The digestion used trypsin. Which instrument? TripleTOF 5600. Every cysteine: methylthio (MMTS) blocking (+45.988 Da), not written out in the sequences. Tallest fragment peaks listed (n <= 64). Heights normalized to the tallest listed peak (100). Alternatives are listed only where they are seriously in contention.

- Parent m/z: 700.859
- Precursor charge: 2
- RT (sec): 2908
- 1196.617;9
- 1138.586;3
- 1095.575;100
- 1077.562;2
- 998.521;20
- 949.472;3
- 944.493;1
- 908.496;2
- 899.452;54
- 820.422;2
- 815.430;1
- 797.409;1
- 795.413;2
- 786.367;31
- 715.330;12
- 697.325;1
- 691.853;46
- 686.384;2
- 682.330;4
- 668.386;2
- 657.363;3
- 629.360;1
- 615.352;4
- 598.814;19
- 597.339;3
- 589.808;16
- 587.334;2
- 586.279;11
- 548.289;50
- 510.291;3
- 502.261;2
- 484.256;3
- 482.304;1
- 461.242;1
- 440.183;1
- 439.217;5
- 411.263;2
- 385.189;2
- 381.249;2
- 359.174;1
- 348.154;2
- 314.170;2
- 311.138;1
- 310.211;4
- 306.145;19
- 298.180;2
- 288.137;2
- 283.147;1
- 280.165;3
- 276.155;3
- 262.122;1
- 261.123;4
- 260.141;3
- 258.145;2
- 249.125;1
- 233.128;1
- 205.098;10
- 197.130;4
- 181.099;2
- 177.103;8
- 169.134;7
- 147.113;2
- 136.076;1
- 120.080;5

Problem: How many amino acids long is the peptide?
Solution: 12 residues in total.

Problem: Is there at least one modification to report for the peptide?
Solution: None to report.

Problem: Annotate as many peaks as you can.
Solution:
147.113	y1 +K
276.155	y2 +E
439.217	y3 +Y
586.279	y4 +F
715.330	y5 +E
786.367	y6 +A
899.452	y7 +L
998.521	y8 +V
1095.575	y9 +P
548.289	y9(2+)
1196.617	y10 +T
598.814	y10(2+)
205.098	b2 +GF
306.145	b3 +T
502.261	b5 +PV
615.352	b6 +L
686.384	b7 +A
815.430	b8 +E
258.145	y2-H2O
697.325	y5-H2O
1077.562	y9-H2O
589.808	y10-H2O(2+)
288.137	b3-H2O
385.189	b4-H2O
484.256	b5-H2O
597.339	b6-H2O
668.386	b7-H2O
944.493	b9-H2O
177.103	a2
691.853	prec-H2O(2+)
169.134	int(PV-CO)
197.130	int(PV)
249.125	int(FT)
280.165	int(TPV-H2O)
283.147	int(FY-CO)
298.180	int(TPV)
310.211	int(PVL)
311.138	int(FY)
314.170	int(LAE)
348.154	int(AEF)
381.249	int(PVLA)
411.263	int(TPVL)
440.183	int(EFY)
461.242	int(LAEF)
510.291	int(PVLAE)
657.363	int(PVLAEF)
120.080	Imm-F
136.076	Imm-Y

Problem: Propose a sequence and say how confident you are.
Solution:
1) GFTPVLAEFYEK, probability 99%